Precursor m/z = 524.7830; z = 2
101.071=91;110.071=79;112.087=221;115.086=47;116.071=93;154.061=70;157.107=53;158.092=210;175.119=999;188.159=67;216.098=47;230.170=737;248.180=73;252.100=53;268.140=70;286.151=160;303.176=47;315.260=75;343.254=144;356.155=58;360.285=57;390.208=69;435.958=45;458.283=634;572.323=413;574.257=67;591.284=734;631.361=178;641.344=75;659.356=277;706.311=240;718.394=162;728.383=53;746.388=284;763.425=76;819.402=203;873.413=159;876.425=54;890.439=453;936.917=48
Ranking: {"(tmt)-LDNSSQR": 0.99}
Formula: C39[13C]4H74N13[15N]O16
Calculated monoisotopic mass: 1047.5512 Da
Share of listed intensity explained: 78%
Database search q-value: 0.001
Measured neutral mass: 1047.551 Da
Interpreted peaks: 175.12: y1, 230.17: tag ion, 591.28: y5, 458.28: b2, 572.32: b3, 746.39: b5, 659.36: b4, 706.31: y6, 112.09: immonium R-NH3, 158.09: y1-NH3, 631.36: a4, 718.39: a5, 286.15: y2-NH3, 343.25: b1, 101.07: immonium Q, 641.34: b4-H2O, 315.26: a1, 390.21: y3, 574.26: y5-NH3, 728.38: b5-H2O, 157.11: y1-H2O, 216.10: int(SQ), 303.18: y2

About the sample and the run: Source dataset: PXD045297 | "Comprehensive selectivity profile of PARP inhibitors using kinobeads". Organism(s): Homo sapiens. Lysate mix (HEK293, K-562, placenta, HepG2) incubated with kinobeads and inhibitor dose series (30 uM start, 5-fold dilution); TMT labelled, no offline fractionation, Orbitrap LC-MS/MS. Sample details: material: lysate mix of HEK293, K-562, HepG2 cells and placenta; method: kinobeads pull-down, TMT labelled. Enzymatic digestion was performed using trypsin.